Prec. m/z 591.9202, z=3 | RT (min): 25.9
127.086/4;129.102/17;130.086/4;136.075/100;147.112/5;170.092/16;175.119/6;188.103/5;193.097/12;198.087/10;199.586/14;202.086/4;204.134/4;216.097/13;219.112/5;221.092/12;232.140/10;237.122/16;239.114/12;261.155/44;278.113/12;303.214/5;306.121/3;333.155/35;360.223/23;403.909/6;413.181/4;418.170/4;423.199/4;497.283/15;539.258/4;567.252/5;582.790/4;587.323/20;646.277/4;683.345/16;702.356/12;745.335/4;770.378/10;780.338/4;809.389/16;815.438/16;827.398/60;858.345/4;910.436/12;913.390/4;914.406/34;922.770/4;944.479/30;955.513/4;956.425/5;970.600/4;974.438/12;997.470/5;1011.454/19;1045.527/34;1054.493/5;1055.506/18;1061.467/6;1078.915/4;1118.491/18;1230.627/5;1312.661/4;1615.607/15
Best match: GGTYGGYGSM(ox)GSGEHVGGK (99%)
Calculated monoisotopic mass: 1772.7424 Da
Peak assignments:
147.112	y1
204.134	y2
261.155	y3
360.223	y4
497.283	y5
683.345	y7
770.378	y8
827.398	y9
974.438	y10
1061.467	y11
1118.491	y12
216.097	b3
129.102	y1-H2O
130.086	y1-NH3
809.389	y9-H2O
910.436	y10-CH4SO
956.425	y10-H2O
997.470	y11-CH4SO
1054.493	y12-CH4SO
198.087	b3-H2O
418.170	b5-H2O
188.103	a3
193.097	internal YG-CO
221.092	internal YG
278.113	internal YGG
423.199	internal GEHV
136.075	immonium Y

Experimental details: The sample is from Schistosoma mansoni. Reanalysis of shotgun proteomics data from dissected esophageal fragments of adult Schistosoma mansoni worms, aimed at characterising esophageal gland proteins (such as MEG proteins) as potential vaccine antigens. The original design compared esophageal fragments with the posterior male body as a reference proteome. Experimental condition: material: esophageal fragment of adult worm; time: adult, 45 days after mouse infection. Proteins were digested with trypsin. Note that the instrument was Q Exactive HF.